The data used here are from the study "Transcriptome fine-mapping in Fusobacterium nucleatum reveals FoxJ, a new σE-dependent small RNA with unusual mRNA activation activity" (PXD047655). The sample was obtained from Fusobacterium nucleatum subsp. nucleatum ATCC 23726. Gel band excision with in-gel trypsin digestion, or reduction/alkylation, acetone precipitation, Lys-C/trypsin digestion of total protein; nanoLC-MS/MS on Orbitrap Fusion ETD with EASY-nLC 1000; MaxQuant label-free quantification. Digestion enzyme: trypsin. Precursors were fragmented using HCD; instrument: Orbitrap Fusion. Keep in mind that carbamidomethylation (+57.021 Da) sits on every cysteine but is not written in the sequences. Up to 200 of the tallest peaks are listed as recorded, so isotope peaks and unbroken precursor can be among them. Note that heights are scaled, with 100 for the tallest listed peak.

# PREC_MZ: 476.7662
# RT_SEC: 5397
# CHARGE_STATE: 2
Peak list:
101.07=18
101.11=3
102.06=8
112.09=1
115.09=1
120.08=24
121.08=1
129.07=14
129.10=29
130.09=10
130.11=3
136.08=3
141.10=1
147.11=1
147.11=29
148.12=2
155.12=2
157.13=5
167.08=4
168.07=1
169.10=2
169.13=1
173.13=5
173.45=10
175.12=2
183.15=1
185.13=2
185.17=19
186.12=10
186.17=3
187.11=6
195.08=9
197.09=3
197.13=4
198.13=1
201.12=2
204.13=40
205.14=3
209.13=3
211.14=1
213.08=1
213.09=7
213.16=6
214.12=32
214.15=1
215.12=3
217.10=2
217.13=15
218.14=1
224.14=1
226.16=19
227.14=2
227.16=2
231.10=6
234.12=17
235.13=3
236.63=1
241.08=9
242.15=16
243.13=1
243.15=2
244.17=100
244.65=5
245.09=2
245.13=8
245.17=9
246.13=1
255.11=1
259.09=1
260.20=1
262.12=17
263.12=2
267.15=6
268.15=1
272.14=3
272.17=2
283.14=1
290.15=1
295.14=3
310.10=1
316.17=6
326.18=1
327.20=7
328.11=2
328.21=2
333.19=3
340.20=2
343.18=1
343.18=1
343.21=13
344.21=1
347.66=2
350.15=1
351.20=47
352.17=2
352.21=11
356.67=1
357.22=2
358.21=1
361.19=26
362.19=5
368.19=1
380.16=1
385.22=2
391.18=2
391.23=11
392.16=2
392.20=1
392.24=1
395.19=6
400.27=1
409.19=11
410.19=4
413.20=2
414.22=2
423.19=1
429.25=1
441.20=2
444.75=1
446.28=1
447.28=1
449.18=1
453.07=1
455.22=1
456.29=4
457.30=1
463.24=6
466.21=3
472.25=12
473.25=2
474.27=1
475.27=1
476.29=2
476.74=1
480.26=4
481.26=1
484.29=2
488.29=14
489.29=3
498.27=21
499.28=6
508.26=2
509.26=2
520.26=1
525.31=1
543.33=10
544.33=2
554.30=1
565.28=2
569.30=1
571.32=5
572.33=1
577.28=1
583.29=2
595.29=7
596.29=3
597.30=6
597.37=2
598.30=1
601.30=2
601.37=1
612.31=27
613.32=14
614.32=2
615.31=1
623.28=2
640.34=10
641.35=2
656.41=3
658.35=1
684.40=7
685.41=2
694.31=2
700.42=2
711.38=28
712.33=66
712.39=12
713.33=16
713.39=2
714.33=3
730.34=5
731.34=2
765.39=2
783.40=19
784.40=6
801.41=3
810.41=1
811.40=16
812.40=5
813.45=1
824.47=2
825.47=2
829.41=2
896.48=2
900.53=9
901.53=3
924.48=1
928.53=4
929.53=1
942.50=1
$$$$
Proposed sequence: GAIVNFFGK
Match confidence: secure
Other possibilities: none
Theoretical neutral mass: 951.5178 Da
Mass error: +0.0 ppm
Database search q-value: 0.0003
Organism: Fusobacterium nucleatum
Residues whose order the peaks leave open: G1-A2
Assigned peaks: 147.11 = y1, 204.13 = y2, 351.20 = y3, 498.27 = y4, 612.31 = y5, 711.38 = y6, 824.47 = y7, 129.07 = b2, 242.15 = b3, 129.10 = y1-H2O, 130.09 = y1-NH3, 186.12 = y2-H2O, 187.11 = y2-NH3, 333.19 = y3-H2O, 480.26 = y4-H2O, 595.29 = y5-NH3, 224.14 = b3-H2O, 101.07 = a2, 214.15 = a3, 327.20 = internal IVN, 352.17 = internal FFG, 361.19 = internal VNF, 409.19 = internal NFF, 466.21 = internal NFFG, 474.27 = internal IVNF, 508.26 = internal VNFF, 101.11 = K immonium, 120.08 = F immonium, 121.08 = F immonium isotope, 130.11 = y1-H2O isotope, 148.12 = y1 isotope, 205.14 = y2 isotope, 243.15 = b3 isotope, 328.21 = internal IVN isotope, 352.21 = y3 isotope, 362.19 = internal VNF isotope, 410.19 = internal NFF isotope, 481.26 = y4-H2O isotope, 499.28 = y4 isotope, 596.29 = y5-NH3 isotope, 613.32 = y5 isotope, 614.32 = y5 2nd isotope, 712.39 = y6 isotope, 713.39 = y6 2nd isotope, 825.47 = y7 isotope
Another precursor seems to contribute: EESIRDVIPFPK, charge 3, m/z 477.26; its peaks: 244.17 = y2, 259.09 = b2, 391.23 = y3, 488.29 = y4, 601.37 = y5, 615.31 = b5, 730.34 = b6, 829.41 = b7, 942.50 = b8